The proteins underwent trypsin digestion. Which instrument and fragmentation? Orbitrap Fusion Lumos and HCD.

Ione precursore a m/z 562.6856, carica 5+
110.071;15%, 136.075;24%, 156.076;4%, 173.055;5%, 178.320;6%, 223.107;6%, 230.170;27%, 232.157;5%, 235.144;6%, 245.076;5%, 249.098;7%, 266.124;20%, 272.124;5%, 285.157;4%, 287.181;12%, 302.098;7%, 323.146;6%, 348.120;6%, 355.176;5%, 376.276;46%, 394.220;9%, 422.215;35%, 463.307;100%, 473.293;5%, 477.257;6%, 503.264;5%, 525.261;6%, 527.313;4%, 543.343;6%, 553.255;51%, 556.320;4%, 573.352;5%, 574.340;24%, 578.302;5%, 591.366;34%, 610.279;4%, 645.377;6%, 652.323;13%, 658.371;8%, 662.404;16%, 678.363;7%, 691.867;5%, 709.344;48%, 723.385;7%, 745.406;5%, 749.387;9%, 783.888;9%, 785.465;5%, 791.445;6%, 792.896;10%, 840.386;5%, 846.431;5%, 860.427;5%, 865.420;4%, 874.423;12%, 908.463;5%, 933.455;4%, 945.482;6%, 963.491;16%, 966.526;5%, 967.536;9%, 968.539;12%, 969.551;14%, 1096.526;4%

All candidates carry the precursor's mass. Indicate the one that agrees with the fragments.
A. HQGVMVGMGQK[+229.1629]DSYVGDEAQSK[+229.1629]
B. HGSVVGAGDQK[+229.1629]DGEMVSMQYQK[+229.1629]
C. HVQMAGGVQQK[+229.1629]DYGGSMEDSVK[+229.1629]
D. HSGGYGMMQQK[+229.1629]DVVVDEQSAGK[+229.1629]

Answer: A

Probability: 99%
Assigned peaks: 463.307 y2 | 553.255 b5 | 709.344 b7 | 376.276 y1 | 422.215 b4 | 591.366 y3 | 230.170 intact tag | 574.340 y3-NH3 | 136.075 Y immonium | 266.124 b2 | 662.404 y4 | 963.491 y7 | 110.071 H immonium | 652.323 b6 | 287.181 y3-H2O²⁺ | 874.423 b14²⁺ | 792.896 b13²⁺ | 394.220 a4 | 783.888 b13-H2O²⁺ | 658.371 internal-GQK[+229.1629]D | 249.098 b2-NH3 | 723.385 internal-K[+229.1629]DSY | 302.098 internal-GDE | 543.343 internal-GQK[+229.1629] | 645.377 y4-NH3 | 945.482 y7-H2O | 323.146 b3 | 791.445 y5 | 525.261 a5 | 272.124 internal-VGD | 573.352 y3-H2O | 232.157 y2²⁺ | 691.867 b11²⁺ | 840.386 b8 | 245.076 internal-DE | 173.055 internal-GD | 355.176 b7²⁺ | 473.293 internal-K[+229.1629]D | 865.420 b14-H2O²⁺ | 285.157 internal-QGV